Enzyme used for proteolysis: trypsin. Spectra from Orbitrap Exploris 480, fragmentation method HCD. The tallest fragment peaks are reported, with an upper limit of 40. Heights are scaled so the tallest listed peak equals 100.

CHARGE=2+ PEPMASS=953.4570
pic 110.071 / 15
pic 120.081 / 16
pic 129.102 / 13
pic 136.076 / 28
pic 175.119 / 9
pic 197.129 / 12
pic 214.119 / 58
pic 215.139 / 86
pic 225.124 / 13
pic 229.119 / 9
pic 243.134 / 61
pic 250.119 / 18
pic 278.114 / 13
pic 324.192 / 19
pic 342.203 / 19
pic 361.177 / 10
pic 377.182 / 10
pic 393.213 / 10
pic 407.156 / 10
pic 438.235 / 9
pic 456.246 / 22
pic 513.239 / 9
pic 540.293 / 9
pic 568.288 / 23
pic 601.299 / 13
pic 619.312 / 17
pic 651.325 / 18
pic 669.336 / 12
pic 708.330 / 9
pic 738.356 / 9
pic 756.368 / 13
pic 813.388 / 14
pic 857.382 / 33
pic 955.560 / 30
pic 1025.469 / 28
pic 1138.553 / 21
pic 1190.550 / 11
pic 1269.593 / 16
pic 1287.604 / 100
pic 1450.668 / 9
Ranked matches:
* EIVNYPGYIHTSGPDLM [0.90]
Chemical formula: C86H128N20O27S
Theoretical neutral mass: 1904.8978 Da
Intensity explained: 74%
Cleavages seen: 6 of 16
Specificity: one end was not made by the enzyme
Peaks accounted for:
pic 110.071 / 15 <imm H>
pic 120.081 / 16 <?>
pic 129.102 / 13 <?>
pic 136.076 / 28 <imm Y>
pic 175.119 / 9 <?>
pic 197.129 / 12 <?>
pic 214.119 / 58 <internal VN>
pic 215.139 / 86 <a2>
pic 225.124 / 13 <b2-H2O>
pic 229.119 / 9 <internal DL>
pic 243.134 / 61 <b2>
pic 250.119 / 18 <internal NY-CO>
pic 278.114 / 13 <internal NY>
pic 324.192 / 19 <b3-H2O>
pic 342.203 / 19 <b3>
pic 361.177 / 10 <?>
pic 377.182 / 10 <internal VNY>
pic 393.213 / 10 <?>
pic 407.156 / 10 <?>
pic 438.235 / 9 <b4-H2O>
pic 456.246 / 22 <b4>
pic 513.239 / 9 <?>
pic 540.293 / 9 <?>
pic 568.288 / 23 <internal PGYIH>
pic 601.299 / 13 <b5-H2O>
pic 619.312 / 17 <b5>
pic 651.325 / 18 <?>
pic 669.336 / 12 <internal PGYIHT>
pic 708.330 / 9 <?>
pic 738.356 / 9 <?>
pic 756.368 / 13 <?>
pic 813.388 / 14 <b15-H2O^2>
pic 857.382 / 33 <y8>
pic 955.560 / 30 <?>
pic 1025.469 / 28 <?>
pic 1138.553 / 21 <?>
pic 1190.550 / 11 <y11>
pic 1269.593 / 16 <y12-H2O>
pic 1287.604 / 100 <y12>
pic 1450.668 / 9 <y13>